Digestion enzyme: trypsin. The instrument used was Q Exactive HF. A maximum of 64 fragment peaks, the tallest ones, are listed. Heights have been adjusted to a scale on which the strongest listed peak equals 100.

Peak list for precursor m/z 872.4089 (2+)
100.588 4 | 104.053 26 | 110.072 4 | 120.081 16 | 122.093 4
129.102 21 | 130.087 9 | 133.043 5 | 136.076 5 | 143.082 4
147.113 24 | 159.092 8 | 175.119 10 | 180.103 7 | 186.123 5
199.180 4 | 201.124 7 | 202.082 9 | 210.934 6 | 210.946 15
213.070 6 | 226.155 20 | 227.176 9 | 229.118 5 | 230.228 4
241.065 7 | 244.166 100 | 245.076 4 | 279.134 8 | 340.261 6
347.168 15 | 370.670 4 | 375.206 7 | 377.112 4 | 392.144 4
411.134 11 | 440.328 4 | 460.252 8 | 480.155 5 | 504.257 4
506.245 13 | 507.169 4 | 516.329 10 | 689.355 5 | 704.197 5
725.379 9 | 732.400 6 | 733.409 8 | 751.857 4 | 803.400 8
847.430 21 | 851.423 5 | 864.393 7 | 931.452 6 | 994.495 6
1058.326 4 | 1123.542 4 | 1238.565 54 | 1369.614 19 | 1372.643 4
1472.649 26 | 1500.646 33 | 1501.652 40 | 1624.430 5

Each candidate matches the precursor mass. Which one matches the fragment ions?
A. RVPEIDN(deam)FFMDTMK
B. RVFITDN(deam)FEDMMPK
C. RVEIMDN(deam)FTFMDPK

B
Matched b and y ions stand at 1 for A, 12 for B and 3 for C.

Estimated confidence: 99%
Labelled peaks: y1 at 147.11 | y2 at 244.17 | y3 at 375.21 | y4 at 506.25 | b4 at 516.33 | b6 at 732.40 | b7 at 847.43 | b8 at 994.50 | b9 at 1123.54 | b10 at 1238.57 | b11 at 1369.61 | b12 at 1500.65 | y1-H2O at 129.10 | y1-NH3 at 130.09 | y2-H2O at 226.16 | a12 at 1472.65 | int(ED) at 245.08 | int(N(deam)FE) at 392.14 | int(DN(deam)FE) at 507.17 | immonium M at 104.05 | immonium F at 120.08 | b12 isotope at 1501.65